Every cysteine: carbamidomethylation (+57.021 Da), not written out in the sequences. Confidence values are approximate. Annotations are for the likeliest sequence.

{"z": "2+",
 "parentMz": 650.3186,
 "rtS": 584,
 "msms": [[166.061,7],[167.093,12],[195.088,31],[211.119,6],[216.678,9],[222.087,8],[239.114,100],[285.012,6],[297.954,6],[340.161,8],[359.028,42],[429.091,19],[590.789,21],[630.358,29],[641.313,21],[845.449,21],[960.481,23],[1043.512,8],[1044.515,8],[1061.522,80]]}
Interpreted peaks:
mz,ion
211.119,a2
239.114,b2
340.161,b3
590.789,y11-H2O++
630.358,y6
641.313,precursor-H2O++
845.449,y8
960.481,y9
1043.512,y10-H2O
1044.515,y10-H2O iso1
1061.522,y10
Call: THTDSQPSVATR
Certainty: probable
Mods: none
Elemental formula: C52H86N18O21
Calculated monoisotopic mass: 1298.6215 Da
Precursor mass error: +0.9 ppm
Intensity explained: 70%
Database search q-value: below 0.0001
Protein's organism: Frankia alni
Stretches of unproven order: T1-H2, S5-Q6, P7-R12

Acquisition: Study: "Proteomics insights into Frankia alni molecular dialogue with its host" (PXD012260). The sample was taken from Frankia alni ACN14a. Recorded for this sample: strain: ACN14a. Proteins were digested with trypsin. What were the spectra measured on? Q Exactive.